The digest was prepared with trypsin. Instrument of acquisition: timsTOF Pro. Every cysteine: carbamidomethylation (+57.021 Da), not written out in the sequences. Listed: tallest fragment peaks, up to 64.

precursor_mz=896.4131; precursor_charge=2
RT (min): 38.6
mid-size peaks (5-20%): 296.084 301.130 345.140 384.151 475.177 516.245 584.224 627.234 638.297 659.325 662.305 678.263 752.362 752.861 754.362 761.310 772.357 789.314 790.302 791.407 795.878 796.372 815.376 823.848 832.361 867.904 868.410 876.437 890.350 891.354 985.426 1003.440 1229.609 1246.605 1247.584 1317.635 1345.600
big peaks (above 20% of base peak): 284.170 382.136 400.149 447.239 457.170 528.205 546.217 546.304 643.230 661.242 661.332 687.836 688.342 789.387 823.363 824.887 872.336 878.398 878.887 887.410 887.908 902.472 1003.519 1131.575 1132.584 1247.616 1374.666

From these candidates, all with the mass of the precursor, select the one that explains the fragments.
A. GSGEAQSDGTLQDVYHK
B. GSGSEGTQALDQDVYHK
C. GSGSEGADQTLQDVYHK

C: GSGSEGADQTLQDVYHK. The counts of b and y ions that match are 14 for A, 16 for B and 24 for C.

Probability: 0.99
Assigned peaks:
m/z 887.908: p-NH3++
m/z 789.387: y6+
m/z 887.410: p-H2O++
m/z 546.304: y4+
m/z 661.242: b8+
m/z 661.332: y5+
m/z 447.239: y3+
m/z 1003.519: y8+
m/z 902.472: y7+
m/z 528.205: b7-H2O+
m/z 688.342: y12++ 13C
m/z 643.230: b8-H2O+
m/z 1374.666: y12+
m/z 687.836: y12++
m/z 457.170: b6-H2O+
m/z 400.149: b5-H2O+
m/z 284.170: y2+
m/z 872.336: b10-H2O+
m/z 546.217: b7+
m/z 823.363: b16++
m/z 1131.575: y9+
m/z 1003.440: b11+
m/z 752.861: y13++ 13C
m/z 1246.605: y10+
m/z 345.140: internal DQT
m/z 752.362: y13++
m/z 761.310: a9+
m/z 815.376: y15-H2O++
m/z 868.410: y16++ 13C
m/z 1345.600: b14+
m/z 772.357: y6-NH3+
m/z 789.314: b9+
m/z 890.350: b10+
m/z 985.426: b11-H2O+
m/z 301.130: internal YH
m/z 475.177: b6+
m/z 795.878: y14++
m/z 1317.635: y11+
m/z 659.325: y11++
m/z 867.904: y16++